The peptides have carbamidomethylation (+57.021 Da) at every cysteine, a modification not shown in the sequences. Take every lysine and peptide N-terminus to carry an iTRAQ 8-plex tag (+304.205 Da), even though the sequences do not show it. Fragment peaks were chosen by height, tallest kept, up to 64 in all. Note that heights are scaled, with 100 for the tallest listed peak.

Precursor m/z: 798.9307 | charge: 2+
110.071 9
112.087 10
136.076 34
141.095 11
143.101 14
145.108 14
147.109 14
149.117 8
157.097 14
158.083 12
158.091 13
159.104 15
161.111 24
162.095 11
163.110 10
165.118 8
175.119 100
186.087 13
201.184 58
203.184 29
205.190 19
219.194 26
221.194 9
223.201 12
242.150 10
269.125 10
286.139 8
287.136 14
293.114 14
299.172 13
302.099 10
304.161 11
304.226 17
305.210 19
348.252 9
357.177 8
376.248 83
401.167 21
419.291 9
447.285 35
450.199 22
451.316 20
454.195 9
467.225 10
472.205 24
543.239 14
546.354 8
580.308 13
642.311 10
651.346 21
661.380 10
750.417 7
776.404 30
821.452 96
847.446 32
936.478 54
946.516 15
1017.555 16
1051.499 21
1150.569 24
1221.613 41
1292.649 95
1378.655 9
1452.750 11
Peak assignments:
175.119  y1+ +R
304.161  y2+ +Q[Deamidated]
467.225  y3+ +Y
580.308  y4+ +L
651.346  y5+ +A
750.417  y6+ +V
821.452  y7+ +A
936.478  y8+ +D
1051.499  y9+ +D
1150.569  y10+ +V
1221.613  y11+ +A
376.248  b1+ +A
447.285  b2+ +A
546.354  b3+ +V
661.380  b4+ +D
776.404  b5+ +D
847.446  b6+ +A
946.516  b7+ +V
1017.555  b8+ +A
158.091  y1-NH3+
287.136  y2-NH3+
450.199  y3-NH3+
348.252  a1+
419.291  a2+
242.150  int AVA
286.139  int AVD
293.114  int YQ[Deamidated]
302.099  int DDA
357.177  int DAVA
401.167  int AVDD
112.087  R-NH3 immonium
136.076  Y immonium
305.210  whole tag
Peptide: AAVDDAVALYQ[Deamidated]R
Conf.: 99%
Next best: n/a
Modified residues: deamidation on Q11
Molecular formula: C63[13C]7H113N18[15N]O23
Matched intensity: 59%
Bonds covered: 11 of 11
Order not shown by the fragments: none

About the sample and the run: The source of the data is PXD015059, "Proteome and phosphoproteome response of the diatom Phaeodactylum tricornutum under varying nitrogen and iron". Organism of origin: Phaeodactylum tricornutum. Sample details: material: cells. For digestion, trypsin was used. Instrument = LTQ Orbitrap Velos.